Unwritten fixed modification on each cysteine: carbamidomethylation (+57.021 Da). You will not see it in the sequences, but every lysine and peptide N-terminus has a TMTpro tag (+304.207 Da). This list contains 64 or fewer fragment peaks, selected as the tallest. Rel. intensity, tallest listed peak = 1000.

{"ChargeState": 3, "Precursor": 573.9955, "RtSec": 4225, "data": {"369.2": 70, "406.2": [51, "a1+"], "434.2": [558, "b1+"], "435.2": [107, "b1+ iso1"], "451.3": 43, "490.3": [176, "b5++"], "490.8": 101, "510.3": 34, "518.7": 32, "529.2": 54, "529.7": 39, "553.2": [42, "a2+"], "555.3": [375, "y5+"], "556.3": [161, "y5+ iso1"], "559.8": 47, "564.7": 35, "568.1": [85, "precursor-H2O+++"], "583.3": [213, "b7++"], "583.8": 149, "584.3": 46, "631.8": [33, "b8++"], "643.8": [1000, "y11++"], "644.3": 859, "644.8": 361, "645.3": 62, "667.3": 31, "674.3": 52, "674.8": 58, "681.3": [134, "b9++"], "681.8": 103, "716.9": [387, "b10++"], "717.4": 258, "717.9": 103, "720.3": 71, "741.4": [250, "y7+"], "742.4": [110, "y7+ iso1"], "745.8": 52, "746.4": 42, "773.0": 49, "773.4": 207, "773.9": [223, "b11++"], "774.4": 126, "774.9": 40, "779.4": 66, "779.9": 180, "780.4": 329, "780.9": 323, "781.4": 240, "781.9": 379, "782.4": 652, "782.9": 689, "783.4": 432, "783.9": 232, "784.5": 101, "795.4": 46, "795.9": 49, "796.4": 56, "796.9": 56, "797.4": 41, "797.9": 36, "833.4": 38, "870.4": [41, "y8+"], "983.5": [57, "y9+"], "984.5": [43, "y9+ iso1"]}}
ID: EFRLEGEPVALR
Confidence: very strong, 99%
Mods: only the fixed ones
Precursor error: +0.4 ppm
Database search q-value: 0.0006

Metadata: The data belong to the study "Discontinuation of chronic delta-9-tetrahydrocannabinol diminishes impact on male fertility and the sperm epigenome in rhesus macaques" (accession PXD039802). The sample was sourced from Macaca mulatta. Adult male rhesus macaques consumed daily THC edibles with stepwise dose increases, then stopped THC; each animal served as its own control. Seminal fluid was sampled before THC, at moderate and heavy THC doses, and after discontinuation, and compared by TMT quantitative proteomics. The sample: run type: fraction series; material: seminal fluid; mixed conditions: pre-THC, moderate THC, heavy THC and post-discontinuation samples plus pooled reference. Digestion was done with trypsin. MS instrument: Orbitrap Fusion. Low-resolution MS/MS; allow 0.5 m/z on fragment masses.